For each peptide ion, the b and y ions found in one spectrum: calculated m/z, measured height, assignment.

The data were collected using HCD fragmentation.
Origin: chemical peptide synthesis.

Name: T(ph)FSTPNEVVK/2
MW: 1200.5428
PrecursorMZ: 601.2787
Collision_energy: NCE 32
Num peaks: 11
147.113 300 y1
246.181 160 y2
329.090 30 b2
343.198 30 y6++
345.250 60 y3
393.721 20 y7++
588.335 40 y5
685.388 999 y6
786.436 210 y7
873.468 230 y8
1020.536 50 y9

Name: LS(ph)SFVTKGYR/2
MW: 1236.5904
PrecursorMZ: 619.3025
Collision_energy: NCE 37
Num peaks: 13
175.119 120 y1
312.677 60 y5++
338.182 30 y2
362.211 110 y6++
395.204 320 y3
435.745 70 y7++
479.261 30 y8++
523.299 350 y4
532.247 40 b9++
624.346 999 y5
723.415 529 y6
870.483 180 y7
957.515 60 y8

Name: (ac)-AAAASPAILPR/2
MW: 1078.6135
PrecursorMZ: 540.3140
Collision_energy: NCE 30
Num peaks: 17
175.119 90 y1
185.092 509 b2
256.129 869 b3
272.172 130 y2
327.166 559 b4
333.719 200 y6++
377.235 60 y7++
385.256 140 y3
414.198 190 b5
448.272 20 y9++
498.340 50 y4
569.377 50 y5
582.288 30 b7
666.430 999 y6
753.462 699 y7
824.499 519 y8
895.536 90 y9

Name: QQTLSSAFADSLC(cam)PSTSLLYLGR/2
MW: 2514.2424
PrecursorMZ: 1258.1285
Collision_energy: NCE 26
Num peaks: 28
175.119 40 y1
232.140 230 y2
257.124 100 b2
345.224 210 y3
358.172 70 b3
471.256 90 b4
508.288 230 y4
558.288 50 b5
621.372 100 y5
716.357 70 b7
734.456 70 y6
821.488 130 y7
863.426 40 b8
922.536 40 y8
934.463 40 b9
1009.568 50 y9
1049.490 60 b10
1106.620 839 y10
1249.606 999 b12
1266.651 519 y11
1379.735 100 y12
1409.637 60 b13
1466.767 250 y13
1581.794 220 y14
1652.831 250 y15
1799.900 160 y16
1870.937 60 y17
1957.969 60 y18